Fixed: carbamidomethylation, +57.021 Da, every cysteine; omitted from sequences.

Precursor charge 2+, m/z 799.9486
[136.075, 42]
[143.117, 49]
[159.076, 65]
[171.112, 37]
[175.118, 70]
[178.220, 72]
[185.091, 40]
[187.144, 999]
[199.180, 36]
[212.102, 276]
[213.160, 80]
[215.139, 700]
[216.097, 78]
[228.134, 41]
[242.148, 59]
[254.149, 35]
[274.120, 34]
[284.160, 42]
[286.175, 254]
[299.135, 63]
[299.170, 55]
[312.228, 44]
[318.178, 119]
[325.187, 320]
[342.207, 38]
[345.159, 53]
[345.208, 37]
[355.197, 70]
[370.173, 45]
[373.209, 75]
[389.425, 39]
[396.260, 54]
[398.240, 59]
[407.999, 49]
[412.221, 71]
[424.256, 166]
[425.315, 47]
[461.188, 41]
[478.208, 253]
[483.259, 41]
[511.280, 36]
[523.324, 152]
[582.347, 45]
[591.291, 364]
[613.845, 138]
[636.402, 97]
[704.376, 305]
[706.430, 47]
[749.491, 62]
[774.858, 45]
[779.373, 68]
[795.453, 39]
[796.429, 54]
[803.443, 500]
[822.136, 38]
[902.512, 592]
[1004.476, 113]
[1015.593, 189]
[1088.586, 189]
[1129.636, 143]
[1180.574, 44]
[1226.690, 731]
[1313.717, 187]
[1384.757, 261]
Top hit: TLASPNIVVILCGNK, probability 99%
Molecular formula: C70H123N19O21S; Precursor mass error: -2.2 ppm; Intensity explained: 81%; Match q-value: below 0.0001; Protein match: Ras-related protein Rab-4B (RAB4B, P61018); Location: 108-122; Organism: Homo sapiens; Precursor neutral mass: 1597.883 Da
Annotated peaks: 159.076 [AS internal]; 185.091 [SP internal]; 187.144 [a2]; 212.102 [PN internal]; 213.160 [IV internal]; 215.139 [b2]; 228.134 [NI internal]; 274.120 [LC internal]; 286.175 [b3]; 299.135 [SPN internal]; 312.228 [IVV internal]; 318.178 [y3]; 325.187 [PNI internal]; 355.197 [b4-H2O]; 370.173 [ASPN internal]; 373.209 [b4]; 412.221 [SPNI internal]; 424.256 [PNIV internal]; 425.315 [IVVI internal]; 478.208 [y4]; 523.324 [PNIVV internal]; 591.291 [y5]; 613.845 [y11++]; 636.402 [PNIVVI internal]; 704.376 [y6]; 803.443 [y7]; 902.512 [y8]; 1015.593 [y9]; 1129.636 [y10]; 1226.690 [y11]; 1313.717 [y12]; 1384.757 [y13]

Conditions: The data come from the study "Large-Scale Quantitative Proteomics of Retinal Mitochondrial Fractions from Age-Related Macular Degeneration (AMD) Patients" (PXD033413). The sample was sourced from Homo sapiens. Recorded for this sample: material: retinal pigment epithelium, organelle-enriched fraction; clinical group: no AMD (Minnesota Grading System stage 1). Digest: trypsin. Acquisition instrument: Orbitrap Fusion Lumos.